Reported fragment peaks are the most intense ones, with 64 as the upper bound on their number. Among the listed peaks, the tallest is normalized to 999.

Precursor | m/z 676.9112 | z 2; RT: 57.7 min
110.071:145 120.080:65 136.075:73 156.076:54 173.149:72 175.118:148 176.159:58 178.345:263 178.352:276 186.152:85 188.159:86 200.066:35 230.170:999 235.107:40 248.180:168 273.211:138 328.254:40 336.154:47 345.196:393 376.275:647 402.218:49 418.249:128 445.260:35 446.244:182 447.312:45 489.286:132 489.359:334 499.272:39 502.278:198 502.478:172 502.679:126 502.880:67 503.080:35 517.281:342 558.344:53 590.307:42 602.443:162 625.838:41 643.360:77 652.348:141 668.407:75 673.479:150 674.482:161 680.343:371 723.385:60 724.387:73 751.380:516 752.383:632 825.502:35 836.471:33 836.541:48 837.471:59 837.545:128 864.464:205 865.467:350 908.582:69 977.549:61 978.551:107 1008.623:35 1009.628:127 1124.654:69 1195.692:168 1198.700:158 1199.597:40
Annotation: y1 +K(+229.16) (376.275), y2 +I (489.359), y3 +I (602.443), y4 +A (673.479), y5 +Y (836.541), y7 +TA (1008.623), b1 +(+229.16)-D (345.196), b2 +T (446.244), b3 +A (517.281), b4 +Y (680.343), b5 +A (751.380), b6 +I (864.464), b7 +I (977.549), b3-H2O (499.272), a2 (418.249), a3 (489.286), a4 (652.348), a5 (723.385), a6 (836.471), internal-TAY (336.154), imm(Y) (136.075), tag ion (230.170)
Proposed peptide: (+229.16)-DTAYAIIK(+229.16)
Match probability: 99%
Close rivals: -
Modifications: a TMT 6/10/11-plex tag on the N-terminus and a TMT 6/10/11-plex tag on K8
Molecular formula: C57[13C]8H107N11[15N]2O17
Monoisotopic mass: 1351.8117 Da
Error: -2.8 ppm
Bonds covered: 7 of 7
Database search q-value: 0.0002
Precursor neutral mass: 1351.808 Da
Residues whose order the peaks leave open: none

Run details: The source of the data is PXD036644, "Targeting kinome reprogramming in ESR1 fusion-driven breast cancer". Organisms in this study: Homo sapiens and Mus musculus. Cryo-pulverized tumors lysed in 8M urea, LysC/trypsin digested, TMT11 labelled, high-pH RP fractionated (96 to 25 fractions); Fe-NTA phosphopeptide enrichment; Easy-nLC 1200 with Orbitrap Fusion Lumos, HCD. Conditions of this sample: material: patient-derived xenograft tumor; clinical group: ER-positive breast cancer; fraction: 04. Digestion of the proteins employed trypsin. MS/MS fragmentation: HCD.